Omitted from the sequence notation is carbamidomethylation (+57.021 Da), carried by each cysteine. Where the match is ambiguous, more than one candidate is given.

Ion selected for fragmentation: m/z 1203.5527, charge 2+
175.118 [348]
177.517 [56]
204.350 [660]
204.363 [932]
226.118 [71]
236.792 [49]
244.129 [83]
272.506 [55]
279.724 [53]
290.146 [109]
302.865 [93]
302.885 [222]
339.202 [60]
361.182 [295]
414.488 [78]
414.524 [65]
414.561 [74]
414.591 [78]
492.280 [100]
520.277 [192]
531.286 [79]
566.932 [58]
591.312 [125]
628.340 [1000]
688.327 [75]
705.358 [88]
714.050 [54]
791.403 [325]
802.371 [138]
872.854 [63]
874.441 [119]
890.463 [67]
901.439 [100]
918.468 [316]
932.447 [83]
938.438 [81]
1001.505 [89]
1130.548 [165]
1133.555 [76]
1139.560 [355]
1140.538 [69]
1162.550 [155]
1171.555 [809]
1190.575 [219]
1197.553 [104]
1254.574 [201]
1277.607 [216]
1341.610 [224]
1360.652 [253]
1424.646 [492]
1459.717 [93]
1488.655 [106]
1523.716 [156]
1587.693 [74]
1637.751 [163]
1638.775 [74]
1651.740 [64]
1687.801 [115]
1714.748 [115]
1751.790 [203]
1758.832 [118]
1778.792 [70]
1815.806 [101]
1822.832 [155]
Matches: {"KDLYANNVM[Oxidation]SGGTTM[Oxidation]YPGIADR": 0.99}
Mods: oxidation on M9 and oxidation on M15
Theoretical neutral mass: 2405.0991 Da
Mass error: -3.4 ppm
Backbone bonds with an ion: 17 of 21
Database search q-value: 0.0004
Source protein: Actin, alpha skeletal muscle (Acta1, P68134)
Species: Mus musculus
Residues the ladder does not order: K1-D2, L3-Y4, G18-I19
Identified fragments:
y1: 175.118
y2: 290.146
y3: 361.182
y5: 531.286
y6: 628.340
y7: 791.403
y8: 938.438
y10: 1140.538
y11: 1197.553
y12: 1254.574
y13: 1341.610
y14: 1488.655
y15: 1587.693
y17: 1815.806
b2: 244.129
b4: 520.277
b5: 591.312
b6: 705.358
b8: 918.468
b16: 1778.792
y8-CH4SO: 874.441
y11-CH4SO: 1133.555
y12-CH4SO: 1190.575
y13-CH4SO: 1277.607
y14-CH4SO: 1424.646
y15-CH4SO: 1523.716
y16-CH4SO: 1637.751
y17-CH4SO: 1751.790
y18-CH4SO: 1822.832
b2-H2O: 226.118
b3-H2O: 339.202
b6-NH3: 688.327
b7-NH3: 802.371
b8-NH3: 901.439
b9-CH4SO: 1001.505
a4: 492.280
parent-CH4SO^2+: 1171.555

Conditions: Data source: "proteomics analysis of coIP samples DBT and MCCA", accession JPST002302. Sample from Mus musculus. Experimental condition: genotype: wild type; treatment: anti-MCCA antibody pull-down. Proteins were proteolysed with trypsin. Measured on Q Exactive (HCD).